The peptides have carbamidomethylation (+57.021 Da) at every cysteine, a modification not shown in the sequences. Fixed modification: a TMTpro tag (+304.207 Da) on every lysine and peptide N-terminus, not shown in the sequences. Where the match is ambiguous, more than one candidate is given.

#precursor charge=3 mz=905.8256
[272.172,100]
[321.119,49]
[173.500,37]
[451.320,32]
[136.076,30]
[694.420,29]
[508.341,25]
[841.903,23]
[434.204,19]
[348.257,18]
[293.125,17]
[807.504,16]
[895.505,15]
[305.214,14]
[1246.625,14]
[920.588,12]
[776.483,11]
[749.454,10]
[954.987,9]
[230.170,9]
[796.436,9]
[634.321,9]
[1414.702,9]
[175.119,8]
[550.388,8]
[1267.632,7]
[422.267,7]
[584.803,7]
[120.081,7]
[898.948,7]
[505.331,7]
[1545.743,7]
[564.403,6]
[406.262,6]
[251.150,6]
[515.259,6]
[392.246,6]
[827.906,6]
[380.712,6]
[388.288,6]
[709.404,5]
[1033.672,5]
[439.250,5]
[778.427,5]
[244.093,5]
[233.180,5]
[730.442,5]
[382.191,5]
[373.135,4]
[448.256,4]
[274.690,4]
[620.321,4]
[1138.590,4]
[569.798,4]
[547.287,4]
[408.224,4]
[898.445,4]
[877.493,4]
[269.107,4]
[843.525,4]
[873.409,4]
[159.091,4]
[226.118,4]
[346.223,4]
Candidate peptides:
* TTTTSVQDEFMHLLLWGK (prob. 0.99)
Elemental formula: C111[13C]14H197N25[15N]4O35S | Precursor mass error: -1.8 ppm | Explained intensity: 37% | Species: Rattus norvegicus | Order taken from the database: Q7-D8
Matched peaks: 451.320 y1, 508.341 y2, 694.420 y3, 807.504 y4, 920.588 y5, 1033.672 y6, 406.262 b1, 709.404 b4, 796.436 b5, 895.505 b6, 1138.590 b8, 1267.632 b9, 1414.702 b10, 1545.743 b11, 841.903 b12 2+, 898.445 b13 2+, 954.987 b14 2+, 778.427 b5-H2O, 877.493 b6-H2O, 373.135 int. QDE, 382.191 int. MHL, 120.081 imm F, 159.091 imm W, 305.214 tag ion, 898.948 b13 2+ M+1

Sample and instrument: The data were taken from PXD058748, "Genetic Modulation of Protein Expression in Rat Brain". The biological source of the sample is Rattus norvegicus. Sample details: material: whole brain. Peptides were generated by digestion with trypsin. The instrument in this experiment was Orbitrap Fusion; ions were fragmented by HCD.